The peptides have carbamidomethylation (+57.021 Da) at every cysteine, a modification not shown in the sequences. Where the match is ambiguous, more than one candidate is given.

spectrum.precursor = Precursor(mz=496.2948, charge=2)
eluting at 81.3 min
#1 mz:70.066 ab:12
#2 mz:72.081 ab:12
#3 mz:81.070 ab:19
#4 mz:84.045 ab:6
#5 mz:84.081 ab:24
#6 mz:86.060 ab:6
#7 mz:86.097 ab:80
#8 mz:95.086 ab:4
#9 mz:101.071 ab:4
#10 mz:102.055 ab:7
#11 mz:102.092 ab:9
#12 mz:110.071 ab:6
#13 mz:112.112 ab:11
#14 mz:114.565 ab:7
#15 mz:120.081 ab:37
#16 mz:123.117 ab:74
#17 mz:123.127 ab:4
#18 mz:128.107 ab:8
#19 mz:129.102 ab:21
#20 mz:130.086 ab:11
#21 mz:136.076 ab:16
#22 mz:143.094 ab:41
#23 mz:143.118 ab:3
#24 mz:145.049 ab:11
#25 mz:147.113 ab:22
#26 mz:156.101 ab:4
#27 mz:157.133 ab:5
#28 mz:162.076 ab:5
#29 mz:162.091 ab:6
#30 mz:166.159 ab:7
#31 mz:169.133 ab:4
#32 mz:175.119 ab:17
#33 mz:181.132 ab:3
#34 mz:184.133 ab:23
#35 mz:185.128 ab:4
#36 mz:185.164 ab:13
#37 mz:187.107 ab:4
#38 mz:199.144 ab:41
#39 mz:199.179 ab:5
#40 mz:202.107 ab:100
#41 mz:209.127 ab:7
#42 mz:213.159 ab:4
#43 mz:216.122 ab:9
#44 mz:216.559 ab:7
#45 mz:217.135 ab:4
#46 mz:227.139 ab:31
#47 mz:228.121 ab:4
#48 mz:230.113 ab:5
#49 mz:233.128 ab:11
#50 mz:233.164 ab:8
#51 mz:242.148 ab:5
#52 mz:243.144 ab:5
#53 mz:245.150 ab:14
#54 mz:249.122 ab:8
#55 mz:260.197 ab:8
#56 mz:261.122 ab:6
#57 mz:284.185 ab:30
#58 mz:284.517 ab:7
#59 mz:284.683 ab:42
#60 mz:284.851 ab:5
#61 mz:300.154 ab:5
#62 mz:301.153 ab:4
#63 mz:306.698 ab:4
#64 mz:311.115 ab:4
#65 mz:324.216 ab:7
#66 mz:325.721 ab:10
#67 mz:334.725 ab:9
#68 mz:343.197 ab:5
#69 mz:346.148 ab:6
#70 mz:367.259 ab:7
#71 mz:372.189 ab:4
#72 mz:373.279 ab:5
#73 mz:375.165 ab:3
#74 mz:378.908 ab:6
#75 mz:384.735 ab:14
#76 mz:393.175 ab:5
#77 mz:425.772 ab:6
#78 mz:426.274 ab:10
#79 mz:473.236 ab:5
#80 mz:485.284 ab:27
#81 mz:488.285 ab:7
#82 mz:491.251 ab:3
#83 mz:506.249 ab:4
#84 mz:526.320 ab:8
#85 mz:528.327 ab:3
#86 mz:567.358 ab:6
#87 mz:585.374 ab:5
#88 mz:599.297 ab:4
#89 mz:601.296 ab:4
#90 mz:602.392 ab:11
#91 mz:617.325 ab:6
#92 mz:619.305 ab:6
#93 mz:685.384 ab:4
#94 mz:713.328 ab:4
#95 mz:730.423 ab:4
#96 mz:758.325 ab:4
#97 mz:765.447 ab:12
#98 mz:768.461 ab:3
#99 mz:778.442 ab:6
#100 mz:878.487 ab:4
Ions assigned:
m/z 147.11: y1 +K
m/z 260.20: y2 +L
m/z 373.28: y3 +L
m/z 602.39: y5 +TQ
m/z 765.45: y6 +Y
m/z 227.14: b2 +[+26.0157]-LS
m/z 491.25: b4 +YT
m/z 619.31: b5 +Q
m/z 129.10: y1-H2O
m/z 130.09: y1-NH3
m/z 209.13: b2-H2O
m/z 372.19: b3-H2O
m/z 473.24: b4-H2O
m/z 601.30: b5-H2O
m/z 112.11: a1
m/z 199.14: a2
m/z 343.20: internal-TQL
m/z 375.17: internal-YTQ-H2O
m/z 393.18: internal-YTQ
m/z 84.05: Imm-Q-NH3
m/z 84.08: Imm-K-NH3
m/z 86.10: Imm-L/I
m/z 101.07: Imm-Q
m/z 136.08: Imm-Y
Proposed sequence: [+26.0157]-LSYTQLLK
Confidence: leaning, 65%

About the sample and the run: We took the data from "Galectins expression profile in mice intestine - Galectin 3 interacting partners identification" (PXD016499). Species sampled: Mus musculus. The sample: strain: C57BL/6; material: jejunum enterocytes. enzyme=trypsin. Fragmented by HCD.